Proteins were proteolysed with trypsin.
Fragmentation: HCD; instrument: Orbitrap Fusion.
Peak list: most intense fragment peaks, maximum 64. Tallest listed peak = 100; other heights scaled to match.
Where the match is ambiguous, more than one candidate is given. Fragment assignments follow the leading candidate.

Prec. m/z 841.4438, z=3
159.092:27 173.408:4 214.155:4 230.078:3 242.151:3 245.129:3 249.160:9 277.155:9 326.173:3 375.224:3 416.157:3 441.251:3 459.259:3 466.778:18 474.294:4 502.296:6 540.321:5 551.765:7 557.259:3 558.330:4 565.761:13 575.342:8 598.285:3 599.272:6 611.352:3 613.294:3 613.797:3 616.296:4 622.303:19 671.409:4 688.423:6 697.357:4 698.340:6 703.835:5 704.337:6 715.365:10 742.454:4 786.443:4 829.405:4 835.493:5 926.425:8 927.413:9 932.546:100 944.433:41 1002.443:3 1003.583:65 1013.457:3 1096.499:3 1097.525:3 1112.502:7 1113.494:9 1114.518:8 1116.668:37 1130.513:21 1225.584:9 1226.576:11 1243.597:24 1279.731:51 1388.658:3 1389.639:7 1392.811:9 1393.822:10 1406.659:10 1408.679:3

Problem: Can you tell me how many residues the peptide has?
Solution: The peptide is 22 residues long.

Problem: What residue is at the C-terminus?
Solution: K, that is, lysine.

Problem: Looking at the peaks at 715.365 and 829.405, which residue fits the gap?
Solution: The difference is 114.040, which corresponds to asparagine (N), residue mass 114.043.

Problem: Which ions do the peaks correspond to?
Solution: 932.55: y8; 1003.58: y9; 1279.73: y11; 944.43: b9; 1116.67: y10; 159.09: Imm-W; 1243.60: b11; 1130.51: b10; 466.78: y8^2; 1226.58: b11-NH3; 715.37: b7; 1393.82: y12+i; 1406.66: b12; 1113.49: b10-NH3; 249.16: int(LY-CO); 1225.58: b11-H2O; 1392.81: y12; 277.16: int(LY); 927.41: b9-NH3; 926.43: b9-H2O; 575.34: y5; 1389.64: b12-NH3; 1112.50: b10-H2O; 599.27: b6-NH3; 502.30: y9^2; 688.42: y6; 698.34: b7-NH3; 835.49: y7; 214.16: a2; 558.33: int(PFITV); 616.30: b6; 829.41: b8; 671.41: int(PFITVI); 474.29: y4; 697.36: b7-H2O; 375.22: y3; 326.17: b3-NH3; 242.15: b2; 1388.66: b12-H2O; 245.13: int(PF); 459.26: int(PFIT); 416.16: int(NDW); 598.29: b6-H2O; 230.08: int(ND)

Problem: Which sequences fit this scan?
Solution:
1. QITSDAVNDWLYIAPFITVIDK 99%

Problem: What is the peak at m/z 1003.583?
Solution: The m/z 1003.583 peak is y9, meaning the last 9 residues (APFITVIDK), charge 1+.